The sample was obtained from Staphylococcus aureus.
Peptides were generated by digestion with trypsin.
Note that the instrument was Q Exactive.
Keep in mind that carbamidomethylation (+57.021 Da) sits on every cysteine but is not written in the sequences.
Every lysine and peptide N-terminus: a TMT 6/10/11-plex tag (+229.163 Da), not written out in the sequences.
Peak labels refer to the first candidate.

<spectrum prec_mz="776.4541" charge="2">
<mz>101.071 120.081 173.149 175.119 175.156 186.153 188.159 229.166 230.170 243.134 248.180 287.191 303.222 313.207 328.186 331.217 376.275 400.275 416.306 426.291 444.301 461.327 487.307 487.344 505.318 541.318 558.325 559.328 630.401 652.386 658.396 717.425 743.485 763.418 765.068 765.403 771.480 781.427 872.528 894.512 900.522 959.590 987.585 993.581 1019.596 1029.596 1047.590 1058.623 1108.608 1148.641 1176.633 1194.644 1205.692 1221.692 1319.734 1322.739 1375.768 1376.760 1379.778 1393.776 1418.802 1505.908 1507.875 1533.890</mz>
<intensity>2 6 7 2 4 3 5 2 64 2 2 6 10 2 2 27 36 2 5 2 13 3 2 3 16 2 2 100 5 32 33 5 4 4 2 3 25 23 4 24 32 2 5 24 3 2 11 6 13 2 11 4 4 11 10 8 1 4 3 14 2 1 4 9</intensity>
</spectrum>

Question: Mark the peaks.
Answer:
376.275	y1 +K
505.318	y2 +E
652.386	y3 +F
781.427	y4 +E
894.512	y5 +L
993.581	y6 +V
1108.608	y7 +D
1221.692	y8 +L
331.217	b1 +T
444.301	b2 +L
559.328	b3 +D
658.396	b4 +V
771.480	b5 +L
900.522	b6 +E
1047.590	b7 +F
1176.633	b8 +E
487.307	y2-H2O
763.418	y4-H2O
426.291	b2-H2O
541.318	b3-H2O
303.222	a1
416.306	a2
630.401	a4
743.485	a5
872.528	a6
1019.596	a7
1148.641	a8
243.134	internal LE
328.186	internal LDV
120.081	Imm-F
230.170	intact tag

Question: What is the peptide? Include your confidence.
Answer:
1. TLDVLEFEK: 99%

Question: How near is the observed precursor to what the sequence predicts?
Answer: The expected m/z is 776.4554, making the error -1.6 ppm.

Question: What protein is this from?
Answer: Endonuclease MutS2 (mutS2, P65495), residues 5 to 13.